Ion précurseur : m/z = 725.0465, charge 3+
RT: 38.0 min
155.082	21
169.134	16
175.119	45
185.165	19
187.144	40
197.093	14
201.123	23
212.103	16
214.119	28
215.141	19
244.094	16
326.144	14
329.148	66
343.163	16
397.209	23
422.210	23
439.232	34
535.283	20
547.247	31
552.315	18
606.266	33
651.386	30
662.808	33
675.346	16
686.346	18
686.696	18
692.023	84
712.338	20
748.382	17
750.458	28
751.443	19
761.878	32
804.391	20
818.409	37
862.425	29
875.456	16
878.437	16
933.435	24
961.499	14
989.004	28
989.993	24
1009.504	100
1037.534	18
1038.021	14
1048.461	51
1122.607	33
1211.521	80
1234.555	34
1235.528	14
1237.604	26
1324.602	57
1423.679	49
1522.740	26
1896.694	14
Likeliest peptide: VPGGNILVVLYDEEKEQDR, confident, 99%
Modifications: none; Chemical formula: C95H153N25O33; Precursor mass error: +5.2 ppm; Matched intensity: 55%; Backbone bonds with an ion: 13 of 18; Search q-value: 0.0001; Observed mass: 2172.118 Da; Residues the ladder does not order: G3-I6, E16-D18
Annotated peaks: 692.023 y18^3+, 1211.521 y9, 1324.602 y10, 1048.461 y8, 1423.679 y11, 175.119 y1, 818.409 y13^2+, 439.232 int(PGGNI), 662.808 y10^2+, 606.266 y9^2+, 761.878 y12^2+, 547.247 y4, 651.386 b7, 750.458 b8, 989.004 y17^2+, 1522.740 y12, 933.435 y7, 155.082 int(PG), 712.338 y11^2+, 804.391 y6, 552.315 int(PGGNIL), 1037.534 y18^2+, 675.346 y5, 169.134 a2, 244.094 int(QD), 212.103 int(PGG)

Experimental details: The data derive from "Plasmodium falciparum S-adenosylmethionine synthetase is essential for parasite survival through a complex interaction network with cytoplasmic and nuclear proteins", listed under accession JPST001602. Experimental condition: organism: Plasmodium falciparum; strain: NF54; extract: streptavidin pull-down of biotinylated proteins; method: nanoLC-MS/MS Orbitrap Exploris 480 DDA positive mode. Enzyme used for proteolysis: trypsin. Fragmentation method: HCD.